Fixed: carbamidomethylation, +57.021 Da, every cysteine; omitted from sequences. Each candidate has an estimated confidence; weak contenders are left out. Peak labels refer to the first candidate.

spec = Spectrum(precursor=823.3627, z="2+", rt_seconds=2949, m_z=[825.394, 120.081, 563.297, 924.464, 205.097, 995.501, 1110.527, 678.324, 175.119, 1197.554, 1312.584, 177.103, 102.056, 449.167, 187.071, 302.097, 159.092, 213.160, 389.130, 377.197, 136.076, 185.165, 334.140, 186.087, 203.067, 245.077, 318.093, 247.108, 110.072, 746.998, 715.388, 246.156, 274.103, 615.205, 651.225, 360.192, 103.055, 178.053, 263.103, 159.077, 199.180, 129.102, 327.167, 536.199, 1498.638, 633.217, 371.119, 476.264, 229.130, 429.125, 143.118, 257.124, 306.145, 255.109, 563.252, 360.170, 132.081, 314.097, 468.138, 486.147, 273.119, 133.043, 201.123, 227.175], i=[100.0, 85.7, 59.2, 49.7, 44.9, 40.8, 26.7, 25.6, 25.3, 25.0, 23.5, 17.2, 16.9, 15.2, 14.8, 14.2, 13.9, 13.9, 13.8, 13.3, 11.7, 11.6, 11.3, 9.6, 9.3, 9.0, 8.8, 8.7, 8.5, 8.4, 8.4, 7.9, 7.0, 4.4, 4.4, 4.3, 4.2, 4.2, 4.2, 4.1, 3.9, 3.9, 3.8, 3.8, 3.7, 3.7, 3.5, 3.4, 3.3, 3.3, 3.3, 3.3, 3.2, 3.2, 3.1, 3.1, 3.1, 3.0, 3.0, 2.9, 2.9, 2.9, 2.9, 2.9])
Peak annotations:
- 175.119: y1 +R
- 246.156: y2 +A
- 377.197: y3 +M
- 476.264: y4 +V
- 563.297: y5 +S
- 678.324: y6 +D
- 825.394: y7 +F
- 924.464: y8 +V
- 995.501: y9 +A
- 1110.527: y10 +D
- 1197.554: y11 +S
- 1312.584: y12 +D
- 1498.638: y14 +GE
- 205.097: b2 +FG
- 334.140: b3 +E
- 449.167: b4 +D
- 536.199: b5 +S
- 651.225: b6 +D
- 229.130: y2-NH3
- 360.170: y3-NH3
- 633.217: b6-H2O
- 177.103: a2
- 306.145: a3
- 159.077: internal GE-CO
- 187.071: internal GE
- 203.067: internal DS
- 245.077: internal ED
- 263.103: internal FD
- 274.103: internal SDA
- 302.097: internal GED
- 318.093: internal DSD
- 389.130: internal GEDS
- 102.056: E immonium
- 120.081: F immonium
Call: FGEDSDAVFDSVMAR, probability 99%
Formula: C70H104N18O26S
Share of listed intensity explained: 81%
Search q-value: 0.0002
Residues the ladder does not order: none

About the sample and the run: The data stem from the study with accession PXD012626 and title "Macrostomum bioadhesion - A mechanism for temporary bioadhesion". The specimen is from Macrostomum lignano. Proteins were digested with trypsin. Precursors were fragmented using HCD; instrument: Q Exactive.